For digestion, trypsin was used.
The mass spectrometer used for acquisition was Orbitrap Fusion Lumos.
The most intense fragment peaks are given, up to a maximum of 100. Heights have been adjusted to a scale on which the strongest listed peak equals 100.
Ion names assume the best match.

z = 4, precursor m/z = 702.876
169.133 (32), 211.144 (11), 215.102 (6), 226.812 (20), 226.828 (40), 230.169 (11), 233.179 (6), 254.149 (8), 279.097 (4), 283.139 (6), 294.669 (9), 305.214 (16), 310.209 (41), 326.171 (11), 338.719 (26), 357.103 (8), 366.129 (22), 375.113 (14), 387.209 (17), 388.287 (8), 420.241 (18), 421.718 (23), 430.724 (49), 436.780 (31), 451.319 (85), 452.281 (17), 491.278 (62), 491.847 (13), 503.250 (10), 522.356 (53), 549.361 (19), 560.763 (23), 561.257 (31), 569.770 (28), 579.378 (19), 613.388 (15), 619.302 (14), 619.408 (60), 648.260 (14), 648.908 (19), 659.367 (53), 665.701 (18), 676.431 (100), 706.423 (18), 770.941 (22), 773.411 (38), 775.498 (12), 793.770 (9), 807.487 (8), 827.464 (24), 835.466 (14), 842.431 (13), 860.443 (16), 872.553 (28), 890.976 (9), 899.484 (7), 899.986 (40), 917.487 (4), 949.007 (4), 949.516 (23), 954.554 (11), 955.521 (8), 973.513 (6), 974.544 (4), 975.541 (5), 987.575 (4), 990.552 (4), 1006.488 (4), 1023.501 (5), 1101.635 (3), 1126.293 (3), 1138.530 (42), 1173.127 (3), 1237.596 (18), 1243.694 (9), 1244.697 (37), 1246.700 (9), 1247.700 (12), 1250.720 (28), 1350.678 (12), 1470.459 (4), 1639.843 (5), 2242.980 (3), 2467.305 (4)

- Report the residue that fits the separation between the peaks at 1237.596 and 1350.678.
  Gap: 113.082 | Match: leucine or isoleucine (L/I) | Residue mass: 113.084

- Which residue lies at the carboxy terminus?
  The residue is lysine (K).

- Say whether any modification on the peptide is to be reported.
  Yes, as follows: a TMTpro tag on the N-terminus and a TMTpro tag on K22.

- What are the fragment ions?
  y4 676.431, y1 451.319, b2 491.278, y3 619.408, y2 522.356, b4 659.367, b8 1138.530, y3(2+) 310.209, b5 773.411, y6(2+) 436.780, y6 872.553, y4(2+) 338.719, y14-17(2+) 827.464, int. SYD 366.129, b9 1237.596, b1 420.241, intact tag 305.214, b6 860.443, int. DGSD 375.113, int. PANSYD 648.260, b6-18 842.431, y5 775.498, b10 1350.678, int. PVG 254.149, int. PAN 283.139, int. DV 215.102, b7 1023.501, y7 987.575, int. YD 279.097

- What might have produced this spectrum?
  (tmtpro)-DAPANSYDVIIVDGSDPVGPAK(tmtpro)
Confidence in the match: high
Also possible: (tmtpro)-DAAPNSYDVIIVDGSDPVGPAK(tmtpro) [very low]
The evidence is split between these peptides.

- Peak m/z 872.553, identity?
  Peak m/z 872.553 -> y6: the last 6 residues (PVGPAK), charge 1+.